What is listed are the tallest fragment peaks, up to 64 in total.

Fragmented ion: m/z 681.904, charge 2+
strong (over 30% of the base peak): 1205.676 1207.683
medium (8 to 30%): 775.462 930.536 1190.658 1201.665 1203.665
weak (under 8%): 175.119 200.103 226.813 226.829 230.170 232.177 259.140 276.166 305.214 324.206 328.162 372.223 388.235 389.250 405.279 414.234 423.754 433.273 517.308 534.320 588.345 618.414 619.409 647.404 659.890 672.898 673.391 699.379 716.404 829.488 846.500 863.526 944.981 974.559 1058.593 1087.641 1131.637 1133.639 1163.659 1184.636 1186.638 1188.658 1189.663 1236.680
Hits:
  [+304.2071]-QTLQAQLTR: secure, 99%
Modified residues: a TMTpro tag on the N-terminus; Elemental formula: C52[13C]7H104N16[15N]2O18; Calculated monoisotopic mass: 1361.7952 Da; Bonds covered: 8 of 8; Neutral mass: 1361.793 Da
Peak assignments:
mz,ion
930.536,y8
775.462,b4
433.273,b1
647.404,b3
175.119,y1
846.500,b5
534.320,b2
974.559,b6
829.488,y7
673.391,precursor-NH3²⁺
588.345,y5
716.404,y6
672.898,precursor-H2O²⁺
405.279,a1
259.140,y2-NH3
305.214,intact tag
619.409,a3
1087.641,b7
372.223,y3-NH3
389.250,y3
517.308,y4
276.166,y2
328.162,internal QAQ
414.234,internal TLQA
699.379,y6-NH3

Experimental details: Proteins were proteolysed with trypsin. The data come from Orbitrap Fusion Lumos.